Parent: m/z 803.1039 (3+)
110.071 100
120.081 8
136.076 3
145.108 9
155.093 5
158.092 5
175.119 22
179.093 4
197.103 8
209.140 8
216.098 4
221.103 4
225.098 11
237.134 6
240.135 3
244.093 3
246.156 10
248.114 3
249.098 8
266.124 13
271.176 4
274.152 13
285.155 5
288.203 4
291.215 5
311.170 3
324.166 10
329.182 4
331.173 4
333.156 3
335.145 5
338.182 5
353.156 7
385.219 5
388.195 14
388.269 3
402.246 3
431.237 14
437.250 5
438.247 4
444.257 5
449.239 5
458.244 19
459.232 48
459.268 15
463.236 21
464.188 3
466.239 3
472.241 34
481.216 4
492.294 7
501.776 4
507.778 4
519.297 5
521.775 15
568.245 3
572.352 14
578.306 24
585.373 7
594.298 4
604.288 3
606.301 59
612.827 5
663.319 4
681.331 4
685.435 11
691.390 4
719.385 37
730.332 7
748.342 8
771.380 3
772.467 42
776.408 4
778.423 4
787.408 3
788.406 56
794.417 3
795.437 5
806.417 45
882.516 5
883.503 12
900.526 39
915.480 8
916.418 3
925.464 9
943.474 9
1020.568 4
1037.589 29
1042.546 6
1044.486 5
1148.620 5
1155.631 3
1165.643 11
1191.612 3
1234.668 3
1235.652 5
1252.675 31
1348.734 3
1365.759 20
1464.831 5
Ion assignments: y1 = 175.119 | y2 = 288.203 | y3 = 402.246 | y4 = 459.268 | y5 = 572.352 | y6 = 685.435 | y7 = 772.467 | y8 = 900.526 | y9 = 1037.589 | y9++ = 519.297 | y10 = 1165.643 | y11 = 1252.675 | y12 = 1365.759 | y13 = 1464.831 | b1 = 274.152 | b2 = 388.195 | b3 = 459.232 | b4 = 606.301 | b5 = 719.385 | b6 = 806.417 | b7 = 943.474 | b7++ = 472.241 | b8 = 1042.546 | b8++ = 521.775 | b9 = 1155.631 | y1-NH3 = 158.092 | y2-NH3 = 271.176 | y3-NH3 = 385.219 | y8-H2O = 882.516 | y8-NH3 = 883.503 | y9-NH3 = 1020.568 | y10-NH3 = 1148.620 | y11-H2O = 1234.668 | y11-NH3 = 1235.652 | y12-NH3 = 1348.734 | b6-H2O = 788.406 | b7-H2O = 925.464 | b7-H2O++ = 463.236 | b10-H2O++ = 612.827 | a1 = 246.156 | a3 = 431.237 | a4 = 578.306 | a5 = 691.390 | a6 = 778.423 | a7 = 915.480 | int SH-CO = 197.103 | int HV-CO = 209.140 | int SQ = 216.098 | int SH = 225.098 | int HV = 237.134 | int QH = 266.124 | int LGN = 285.155 | int ISQ-H2O = 311.170 | int SHV = 324.166 | int ISQ = 329.182 | int NAF = 333.156 | int SQH-H2O = 335.145 | int LSH = 338.182 | int SQH = 353.156 | int LSHV = 437.250 | int ISQH = 466.239 | int SQHQ = 481.216 | imm H = 110.071 | imm F = 120.081 | cleaved tag = 145.108
Proposed peptide: [iTRAQ4plex]-ENAFLSHVISQHQSLLGNIR
Match confidence: 99%
Mods: an iTRAQ 4-plex tag on the N-terminus; Calculated monoisotopic mass: 2406.2890 Da; Precursor error: +0.4 ppm; Intensity explained: 85%; Bond coverage: 19 of 19; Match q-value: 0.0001; Protein: ATP synthase F(1) complex subunit alpha, mitochondrial (Atp5f1a, Q03265); Taxon: Mus musculus; Measured neutral mass: 2406.290 Da; Cleavage: one end was not made by the enzyme; Residues whose order the peaks leave open: none

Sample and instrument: Sampled organism(s): Mus musculus. Experimental condition: material: sperm; itraq mix: Cmtm4 knockout and wild type. Enzymatic digestion was performed using trypsin. Instrument = Q Exactive.